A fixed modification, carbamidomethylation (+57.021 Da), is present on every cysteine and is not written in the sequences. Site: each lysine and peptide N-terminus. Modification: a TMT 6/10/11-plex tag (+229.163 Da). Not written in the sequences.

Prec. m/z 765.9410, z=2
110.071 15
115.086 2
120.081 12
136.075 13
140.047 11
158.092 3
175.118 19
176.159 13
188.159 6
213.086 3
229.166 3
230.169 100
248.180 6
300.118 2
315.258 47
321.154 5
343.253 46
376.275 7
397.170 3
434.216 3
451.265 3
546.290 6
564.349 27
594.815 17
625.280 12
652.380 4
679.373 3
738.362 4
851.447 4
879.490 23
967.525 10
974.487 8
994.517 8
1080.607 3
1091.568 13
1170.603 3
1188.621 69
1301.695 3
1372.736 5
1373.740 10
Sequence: IPPDSIDIIYR
Confidence in the match: 0.99
Modifications: only the fixed ones
Calculated monoisotopic mass: 1529.8656 Da
Precursor error: +1.2 ppm
Bond coverage: 8 of 10
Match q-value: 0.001
Protein: Nuclear pore complex protein (NEMVEDRAFT_v1g160160, A7RLJ0)
Protein positions: 476-486
Precursor neutral mass: 1529.867 Da
Residues whose order the peaks leave open: S5-I6, I9-Y10
Peak labels: 136.075: imm. Y, 158.092: y1-NH3, 175.118: y1, 213.086: int PD, 230.169: intact tag, 300.118: int PDS, 315.258: a1, 321.154: y2-NH3, 343.253: b1, 397.170: int PPDS, 451.265: y3, 546.290: y9^2+, 564.349: y4, 594.815: y10^2+, 625.280: int PPDSID, 652.380: b4, 679.373: y5, 879.490: y7, 967.525: b7, 994.517: y8, 1080.607: b8, 1091.568: y9, 1170.603: y10-H2O, 1188.621: y10

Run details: The sample comes from Nematostella vectensis. The sample: material: decellularized mesoglea (extracellular matrix). Digestion was done with trypsin. Recorded on Q Exactive.